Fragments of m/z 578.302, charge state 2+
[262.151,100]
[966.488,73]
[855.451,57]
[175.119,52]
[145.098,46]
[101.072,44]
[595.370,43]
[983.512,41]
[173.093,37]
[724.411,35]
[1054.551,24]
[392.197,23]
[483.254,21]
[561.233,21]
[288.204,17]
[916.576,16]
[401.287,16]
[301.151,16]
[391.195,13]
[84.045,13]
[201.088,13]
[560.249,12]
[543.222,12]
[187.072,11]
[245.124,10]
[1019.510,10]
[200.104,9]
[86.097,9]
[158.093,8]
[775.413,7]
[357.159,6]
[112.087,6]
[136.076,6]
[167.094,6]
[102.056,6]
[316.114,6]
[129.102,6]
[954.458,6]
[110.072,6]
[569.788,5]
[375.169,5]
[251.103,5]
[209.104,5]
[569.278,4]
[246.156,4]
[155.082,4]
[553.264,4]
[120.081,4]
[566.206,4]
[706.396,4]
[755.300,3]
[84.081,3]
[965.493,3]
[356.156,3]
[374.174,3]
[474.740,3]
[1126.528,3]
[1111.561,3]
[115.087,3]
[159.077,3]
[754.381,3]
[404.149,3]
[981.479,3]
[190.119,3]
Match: TAQMEH[Carbamidomethyl]ILR [0.90]
Mods: carbamidomethylation on H6; Formula: C48H82N16O15S; Share of listed intensity explained: 66%; Bond coverage: 8 of 8; Protein's organism: Sordaria macrospora; Precursor neutral mass: 1154.589 Da; Order taken from the database: none
What each peak is: 175.119 -> y1 | 288.204 -> y2 | 401.287 -> y3 | 595.370 -> y4 | 724.411 -> y5 | 855.451 -> y6 | 983.512 -> y7 | 1054.551 -> y8 | 173.093 -> b2 | 301.151 -> b3 | 561.233 -> b5 | 981.479 -> b8 | 158.093 -> y1-NH3 | 706.396 -> y5-H2O | 965.493 -> y7-H2O | 966.488 -> y7-NH3 | 483.254 -> y7-H2O^2 | 155.082 -> b2-H2O | 543.222 -> b5-H2O | 145.098 -> a2 | 569.788 -> precursor-NH3^2 | 200.104 -> AQ internal | 84.045 -> immonium E-H2O | 86.097 -> immonium L/I | 101.072 -> immonium Q | 102.056 -> immonium E | 110.072 -> immonium H | 112.087 -> immonium R-NH3

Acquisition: This sample is of Sordaria macrospora origin. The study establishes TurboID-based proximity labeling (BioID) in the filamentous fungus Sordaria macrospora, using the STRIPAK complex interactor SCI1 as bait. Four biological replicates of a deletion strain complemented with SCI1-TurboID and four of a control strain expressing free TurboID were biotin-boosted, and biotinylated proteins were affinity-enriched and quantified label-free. Experimental condition: material: mycelium; medium: Sordaria Westergaard's medium with 50 nM biotin and 40 mg/L arginine; time: 4 days growth; treatment: biotin boost 10 µM, 30 min; extract: biotin affinity purification (Strep-Tactin). Protease used: trypsin. Acquired on Q Exactive HF. These are deconvoluted peaks, so an ion of higher charge, the precursor included, can appear at its 1+ m/z.